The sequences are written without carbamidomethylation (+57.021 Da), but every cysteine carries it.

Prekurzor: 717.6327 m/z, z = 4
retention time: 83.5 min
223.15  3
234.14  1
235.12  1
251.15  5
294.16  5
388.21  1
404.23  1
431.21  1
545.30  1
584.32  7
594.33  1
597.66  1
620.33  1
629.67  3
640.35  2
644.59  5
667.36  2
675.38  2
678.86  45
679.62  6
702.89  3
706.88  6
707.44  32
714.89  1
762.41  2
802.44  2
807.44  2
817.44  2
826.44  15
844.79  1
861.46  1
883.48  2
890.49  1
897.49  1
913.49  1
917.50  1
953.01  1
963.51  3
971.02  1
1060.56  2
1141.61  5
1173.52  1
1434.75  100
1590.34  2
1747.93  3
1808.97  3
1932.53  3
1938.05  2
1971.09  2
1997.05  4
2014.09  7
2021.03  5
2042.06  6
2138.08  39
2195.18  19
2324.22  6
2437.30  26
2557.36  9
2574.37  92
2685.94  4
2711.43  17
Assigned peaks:
* 223.15 = internal-HL-CO
* 235.12 = internal-PH
* 251.15 = internal-HL
* 294.16 = b2
* 388.21 = internal-HHL
* 404.23 = y3-NH3
* 431.21 = b3
* 584.32 = y4
* 826.44 = y6
* 953.01 = b17^2+
* 963.51 = y7
* 1060.56 = y8
* 1938.05 = y17
* 2014.09 = a18
* 2042.06 = b18
* 2195.18 = y19
* 2324.22 = y20
* 2437.30 = y21
* 2557.36 = y22-NH3
* 2574.37 = y22
* 2711.43 = y23
Plausible peptides:
* [Carbamyl]-IHHLETRPAQRPLAGSPHLEYFVR [0.35]
Measured neutral mass: 2866.502 Da

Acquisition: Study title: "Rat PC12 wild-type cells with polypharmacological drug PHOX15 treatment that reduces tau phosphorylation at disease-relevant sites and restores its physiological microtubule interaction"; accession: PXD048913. Sample from Rattus norvegicus. The protease here was trypsin. Spectrometer: Q Exactive.